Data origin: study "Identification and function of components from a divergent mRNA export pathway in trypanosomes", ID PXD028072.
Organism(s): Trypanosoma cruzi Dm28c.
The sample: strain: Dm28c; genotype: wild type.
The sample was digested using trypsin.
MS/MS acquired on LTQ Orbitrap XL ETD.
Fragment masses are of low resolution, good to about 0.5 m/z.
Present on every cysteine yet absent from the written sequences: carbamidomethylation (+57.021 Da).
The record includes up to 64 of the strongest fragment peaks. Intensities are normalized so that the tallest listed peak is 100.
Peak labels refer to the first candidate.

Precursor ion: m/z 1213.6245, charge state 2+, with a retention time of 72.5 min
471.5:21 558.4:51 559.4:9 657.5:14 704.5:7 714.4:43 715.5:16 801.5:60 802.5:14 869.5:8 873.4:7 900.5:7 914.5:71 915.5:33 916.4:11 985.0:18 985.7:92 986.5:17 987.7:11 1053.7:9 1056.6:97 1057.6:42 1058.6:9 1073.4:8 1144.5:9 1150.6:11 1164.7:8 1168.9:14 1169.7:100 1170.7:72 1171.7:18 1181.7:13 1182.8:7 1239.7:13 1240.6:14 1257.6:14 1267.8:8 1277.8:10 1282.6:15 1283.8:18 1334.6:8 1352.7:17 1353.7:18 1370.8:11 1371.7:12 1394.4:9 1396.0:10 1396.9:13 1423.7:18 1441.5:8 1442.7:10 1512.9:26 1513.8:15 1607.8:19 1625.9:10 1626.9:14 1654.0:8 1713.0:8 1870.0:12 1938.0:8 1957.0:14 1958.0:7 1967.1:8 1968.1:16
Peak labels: 471.5 y4 | 558.4 y5 | 657.5 y6 | 714.4 y7 | 801.5 y8 | 914.5 y9 | 985.7 y10 | 1056.6 y11 | 1169.7 y12 | 1396.0 y14 | 1654.0 y16 | 1870.0 y18 | 1967.1 y19 | 1144.5 b11 | 1257.6 b12 | 1370.8 b13 | 1512.9 b15 | 1625.9 b16 | 1713.0 b17 | 1239.7 b12-H2O | 1352.7 b13-H2O | 1423.7 b14-H2O | 1607.8 b16-H2O | 1938.0 b20-H2O | 559.4 y5 iso1 | 715.5 y7 iso1 | 802.5 y8 iso1 | 915.5 y9 iso1 | 986.5 y10 iso1 | 1057.6 y11 iso1 | 1170.7 y12 iso1 | 1513.8 b15 iso1
Call: ATGETPSEEELILAALSGVSPAQR
Probability: 0.99
Competing matches: nothing close
Modifications: none
Molecular formula: C103H172N28O39
Cleavages seen: 14 of 23
From protein: Eukaryotic translation initiation factor 3 subunit a (TCDM_08229, V5D8P7)
Organism: Trypanosoma cruzi
Residues whose order the peaks leave open: A1-T5, S7-E8, P21-R24